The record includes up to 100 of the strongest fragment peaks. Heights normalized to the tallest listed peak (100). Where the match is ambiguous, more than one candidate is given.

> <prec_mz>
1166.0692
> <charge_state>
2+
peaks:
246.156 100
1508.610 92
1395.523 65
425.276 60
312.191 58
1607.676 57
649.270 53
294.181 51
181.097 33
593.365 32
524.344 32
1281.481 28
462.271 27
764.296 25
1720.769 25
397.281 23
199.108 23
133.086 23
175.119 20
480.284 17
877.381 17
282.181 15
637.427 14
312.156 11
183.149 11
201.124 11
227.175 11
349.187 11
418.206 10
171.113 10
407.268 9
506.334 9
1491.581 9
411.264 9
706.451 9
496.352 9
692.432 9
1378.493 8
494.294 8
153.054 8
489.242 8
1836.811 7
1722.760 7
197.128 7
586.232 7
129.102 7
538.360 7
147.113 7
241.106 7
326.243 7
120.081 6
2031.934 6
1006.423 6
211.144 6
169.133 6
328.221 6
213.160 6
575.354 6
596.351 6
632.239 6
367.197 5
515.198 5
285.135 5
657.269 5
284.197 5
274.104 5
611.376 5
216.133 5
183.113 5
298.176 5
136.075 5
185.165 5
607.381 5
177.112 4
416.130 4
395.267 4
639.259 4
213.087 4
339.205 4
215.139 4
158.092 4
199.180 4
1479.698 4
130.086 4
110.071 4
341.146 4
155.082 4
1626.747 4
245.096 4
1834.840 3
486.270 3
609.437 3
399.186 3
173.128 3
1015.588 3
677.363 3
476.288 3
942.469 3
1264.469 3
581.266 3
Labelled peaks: 175.119: y(1) +R | 246.156: y(2) +A | 418.206: y(4) +GD | 489.242: y(5) +A | 649.270: y(6) +C(cam) | 764.296: y(7) +D | 877.381: y(8) +I | 1006.423: y(9) +E | 1281.481: y(11) +DC(cam) | 1395.523: y(12) +N | 1508.610: y(13) +L | 1607.676: y(14) +V | 1720.769: y(15) +L | 2031.934: y(18) +PTL | 201.124: b(2) +LS | 611.376: b(6) | 158.092: y(1)-17 | 632.239: y(6)-17 | 1264.469: y(11)-17 | 1378.493: y(12)-17 | 1491.581: y(13)-17 | 183.113: b(2)-18 | 282.181: b(3)-18 | 480.284: b(5)-18 | 593.365: b(6)-18 | 706.451: b(7)-18 | 173.128: a(2) | 169.133: int(VP-28) | 171.113: int(PT-28) | 181.097: int(PT-18) | 185.165: int(LV-28) | 197.128: int(VP) | 199.108: int(PT) | 199.180: int(LL-28) | 213.160: int(LV) | 215.139: int(TL) | 227.175: int(LL) | 294.181: int(PTL-18) | 298.176: int(VPT) | 312.191: int(PTL) | 326.243: int(LLV) | 328.221: int(TLL) | 425.276: int(PTLL) | 524.344: int(PTLLV) | 637.427: int(PTLLVL)
Likeliest peptide: LSVPTLLVLNDC(cam)EIDC(cam)AGDAR
Reliability: confident
Also possible: -
Mods: carbamidomethylation on C12 and carbamidomethylation on C16
Elemental formula: C97H163N27O35S2
Backbone bonds with an ion: 15 of 20
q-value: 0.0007
Residues whose order the peaks leave open: L1-S2, P4-L6, D11-C12, G18-D19

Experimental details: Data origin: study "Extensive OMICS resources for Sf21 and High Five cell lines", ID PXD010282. Organisms in this study: Spodoptera frugiperda and Trichoplusia ni. Recorded for this sample: strain: Sf21; material: cells; extract: tryptic peptides, high pH reversed-phase prefractionated; method: MaxQuant Andromeda peak list, HCD FTMS. The protease here was trypsin. Charge deconvolution was applied to those fragments whose charge was readable.